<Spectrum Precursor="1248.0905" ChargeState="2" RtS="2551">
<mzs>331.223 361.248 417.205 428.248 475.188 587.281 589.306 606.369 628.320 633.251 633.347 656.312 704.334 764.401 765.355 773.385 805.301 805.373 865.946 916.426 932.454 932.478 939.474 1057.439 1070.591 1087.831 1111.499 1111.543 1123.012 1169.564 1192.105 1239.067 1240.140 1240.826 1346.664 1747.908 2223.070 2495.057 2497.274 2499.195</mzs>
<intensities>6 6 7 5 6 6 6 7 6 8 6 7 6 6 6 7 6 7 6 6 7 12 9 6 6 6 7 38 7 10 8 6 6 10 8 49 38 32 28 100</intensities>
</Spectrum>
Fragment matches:
mz,ion
331.223,y2
704.334,y5
805.373,y6
1747.908,y15
1111.543,y19²⁺
633.251,b6
865.946,y15-NH3²⁺
1239.067,prec-H2O²⁺
Ranked matches:
- SADPFDDPTILGNYLATEEDRR	fairly high, 90%
Chemical formula: C107H163N29O40
Calculated mass: 2494.1612 Da
Share of listed intensity explained: 24%
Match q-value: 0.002
Protein match: Choline dehydrogenase (CCNA_02725, A0A0H3CBD0)
Protein positions: 400-421
Taxon: Caulobacter vibrioides

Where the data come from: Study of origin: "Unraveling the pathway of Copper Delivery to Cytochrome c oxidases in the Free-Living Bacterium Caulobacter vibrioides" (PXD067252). Organism: Caulobacter vibrioides NA1000. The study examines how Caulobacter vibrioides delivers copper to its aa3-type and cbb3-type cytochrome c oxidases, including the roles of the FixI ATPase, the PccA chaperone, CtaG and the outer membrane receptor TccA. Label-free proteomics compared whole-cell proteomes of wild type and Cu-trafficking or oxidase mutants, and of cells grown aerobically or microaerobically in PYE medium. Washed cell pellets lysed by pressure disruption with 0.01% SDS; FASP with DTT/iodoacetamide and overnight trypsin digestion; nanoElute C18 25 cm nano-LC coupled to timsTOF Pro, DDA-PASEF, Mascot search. Sample conditions: strain: NA1000; material: whole cells. Cleaved with trypsin. Recorded on timsTOF Pro.